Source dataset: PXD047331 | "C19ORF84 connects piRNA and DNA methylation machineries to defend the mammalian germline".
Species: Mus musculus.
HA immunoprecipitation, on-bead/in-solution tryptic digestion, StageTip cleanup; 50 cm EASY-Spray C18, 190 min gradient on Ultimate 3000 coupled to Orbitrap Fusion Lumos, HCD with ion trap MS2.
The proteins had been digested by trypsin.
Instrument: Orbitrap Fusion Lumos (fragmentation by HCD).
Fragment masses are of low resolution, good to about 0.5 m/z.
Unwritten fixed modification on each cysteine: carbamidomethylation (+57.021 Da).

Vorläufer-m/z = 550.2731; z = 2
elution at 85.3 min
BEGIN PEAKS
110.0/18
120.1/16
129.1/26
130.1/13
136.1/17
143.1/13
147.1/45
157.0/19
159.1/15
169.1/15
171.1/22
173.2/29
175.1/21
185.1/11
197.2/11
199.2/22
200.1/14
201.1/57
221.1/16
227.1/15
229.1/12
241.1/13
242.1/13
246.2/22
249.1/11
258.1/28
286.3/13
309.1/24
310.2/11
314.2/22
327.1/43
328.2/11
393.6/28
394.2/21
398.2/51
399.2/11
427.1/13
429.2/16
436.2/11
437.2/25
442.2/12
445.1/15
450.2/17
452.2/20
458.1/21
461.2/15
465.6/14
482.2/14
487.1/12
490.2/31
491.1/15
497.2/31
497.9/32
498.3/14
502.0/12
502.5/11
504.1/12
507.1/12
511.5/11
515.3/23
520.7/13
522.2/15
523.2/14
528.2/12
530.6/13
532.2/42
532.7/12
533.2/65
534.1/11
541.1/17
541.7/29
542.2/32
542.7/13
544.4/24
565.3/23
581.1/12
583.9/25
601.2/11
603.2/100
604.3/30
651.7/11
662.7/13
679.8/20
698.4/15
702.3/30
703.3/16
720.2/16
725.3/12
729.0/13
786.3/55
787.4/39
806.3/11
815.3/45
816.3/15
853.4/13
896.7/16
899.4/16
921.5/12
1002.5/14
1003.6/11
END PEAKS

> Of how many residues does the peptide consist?
10 amino acid residues.

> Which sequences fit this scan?
1. [Gln->pyro-Glu]-QSQAVIEDAR	99%

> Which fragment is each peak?
175.1,y1
246.2,y2
490.2,y4
603.2,y5
702.3,y6
199.2,b2
327.1,b3
398.2,b4
497.2,b5
157.0,y1-H2O
229.1,y2-NH3
309.1,b3-H2O
171.1,a2
542.2,parent-NH3++
399.2,b4 isotope
604.3,y5 isotope
703.3,y6 isotope